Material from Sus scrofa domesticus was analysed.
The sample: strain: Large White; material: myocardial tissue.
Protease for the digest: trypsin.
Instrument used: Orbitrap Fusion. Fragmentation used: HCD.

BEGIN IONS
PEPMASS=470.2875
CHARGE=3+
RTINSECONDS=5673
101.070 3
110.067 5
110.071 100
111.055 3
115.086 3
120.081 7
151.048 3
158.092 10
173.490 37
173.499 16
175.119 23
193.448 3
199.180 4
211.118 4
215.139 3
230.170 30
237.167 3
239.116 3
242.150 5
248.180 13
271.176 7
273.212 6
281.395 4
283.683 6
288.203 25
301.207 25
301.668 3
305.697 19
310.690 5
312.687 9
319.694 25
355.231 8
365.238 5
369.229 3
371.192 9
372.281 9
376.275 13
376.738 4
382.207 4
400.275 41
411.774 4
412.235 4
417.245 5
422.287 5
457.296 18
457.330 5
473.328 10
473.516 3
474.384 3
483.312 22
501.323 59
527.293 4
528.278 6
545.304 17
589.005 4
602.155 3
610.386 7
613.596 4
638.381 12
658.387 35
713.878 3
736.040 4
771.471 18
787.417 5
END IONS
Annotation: 175.119 [y_1 +R]; 288.203 [y_2 +L]; 417.245 [y_3 +E]; 545.304 [y_4 +Q]; 658.387 [y_5 +L]; 771.471 [y_6 +L]; 301.207 [b_1 +[+229.1629]-A]; 400.275 [b_2 +V]; 501.323 [b_3 +T]; 638.381 [b_4 +H]; 319.694 [b_4^2]; 158.092 [y_1-17]; 271.176 [y_2-17]; 527.293 [y_4-18]; 528.278 [y_4-17]; 483.312 [b_3-18]; 310.690 [b_4-18^2]; 273.212 [a_1]; 372.281 [a_2]; 473.328 [a_3]; 610.386 [a_4]; 242.150 [internal LQ]; 355.231 [internal LLQ]; 371.192 [internal LQE]; 101.070 [imm. Q]; 110.071 [imm. H]; 230.170 [whole tag]
Hits:
#1 [+229.1629]-AVTHLLQELR	0.99
PTMs: a TMT 6/10/11-plex tag on the N-terminus
Molecular formula: C60[13C]4H110N17[15N]O17
Calculated monoisotopic mass: 1407.8401 Da
Bonds covered: 9 of 9
Residues whose order the peaks leave open: none